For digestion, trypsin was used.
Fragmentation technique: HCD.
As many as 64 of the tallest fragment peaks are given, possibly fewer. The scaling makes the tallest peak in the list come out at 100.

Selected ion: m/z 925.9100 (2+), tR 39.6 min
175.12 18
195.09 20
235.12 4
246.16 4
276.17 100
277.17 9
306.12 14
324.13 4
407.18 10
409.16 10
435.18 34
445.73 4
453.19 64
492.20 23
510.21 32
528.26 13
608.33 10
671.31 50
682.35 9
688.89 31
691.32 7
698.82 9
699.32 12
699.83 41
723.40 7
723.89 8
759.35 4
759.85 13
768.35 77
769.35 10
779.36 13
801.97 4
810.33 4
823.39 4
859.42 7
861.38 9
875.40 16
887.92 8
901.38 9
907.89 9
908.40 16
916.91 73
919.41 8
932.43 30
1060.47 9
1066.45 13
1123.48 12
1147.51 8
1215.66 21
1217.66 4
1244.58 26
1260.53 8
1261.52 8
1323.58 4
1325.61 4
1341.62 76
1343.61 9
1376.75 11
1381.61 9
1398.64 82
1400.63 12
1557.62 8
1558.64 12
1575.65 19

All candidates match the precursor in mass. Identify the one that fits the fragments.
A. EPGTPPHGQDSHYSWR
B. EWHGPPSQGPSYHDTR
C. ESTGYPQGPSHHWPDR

Best fit: B
A count of matched b and y ions gives 2 for A, 20 for B and 2 for C.

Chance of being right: 0.99
Annotated peaks: y_1 175.12; HG internal 195.09; y_2 276.17; b_3-H2O 435.18; b_3 453.19; b_4-H2O 492.20; b_4 510.21; y_4 528.26; y_12 2+ 671.31; y_5 691.32; y_13 2+ 699.83; y_14-H2O 2+ 759.35; y_14-NH3 2+ 759.85; y_14 2+ 768.35; y_15 2+ 861.38; y_7 875.40; parent-H2O 2+ 916.91; b_8 919.41; y_8 932.43; y_9 1060.47; y_10 1147.51; y_11 1244.58; b_12 1323.58; y_12 1341.62; y_13-NH3 1381.61; y_13 1398.64; b_14-NH3 1558.64; b_14 1575.65